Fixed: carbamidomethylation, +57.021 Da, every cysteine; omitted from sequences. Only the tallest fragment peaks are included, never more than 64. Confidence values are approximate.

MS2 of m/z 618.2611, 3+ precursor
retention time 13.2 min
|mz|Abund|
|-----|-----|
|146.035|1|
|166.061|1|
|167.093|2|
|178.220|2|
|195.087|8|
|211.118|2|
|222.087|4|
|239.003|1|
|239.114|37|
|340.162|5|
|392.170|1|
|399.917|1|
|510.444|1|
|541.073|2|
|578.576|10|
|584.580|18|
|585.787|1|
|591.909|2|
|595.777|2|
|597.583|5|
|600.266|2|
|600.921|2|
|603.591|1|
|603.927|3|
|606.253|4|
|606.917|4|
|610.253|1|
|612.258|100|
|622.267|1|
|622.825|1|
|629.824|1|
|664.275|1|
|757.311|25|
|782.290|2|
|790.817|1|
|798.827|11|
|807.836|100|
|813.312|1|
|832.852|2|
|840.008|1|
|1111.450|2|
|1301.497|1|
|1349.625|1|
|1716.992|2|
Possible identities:
  THTGERPYECTECGR, 0.90
Mods: only the fixed ones; Intensity explained: 80%; Observed mass: 1851.761 Da; Order not shown by the fragments: G4-E5, R6-E9, T11-E12, C13-R15
Assignments: y3 (392.170) | y5 (622.267) | y6 (782.290) | y10++ (664.275) | y12++ (757.311) | y13++ (807.836) | y14+++ (584.580) | b2 (239.114) | b3 (340.162) | y13-H2O++ (798.827) | a2 (211.118) | precursor-H2O+++ (612.258)

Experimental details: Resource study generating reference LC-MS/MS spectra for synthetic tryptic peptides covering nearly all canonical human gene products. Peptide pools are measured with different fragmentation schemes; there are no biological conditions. MS2 fragmentation method: HCD. Origin: chemical peptide synthesis.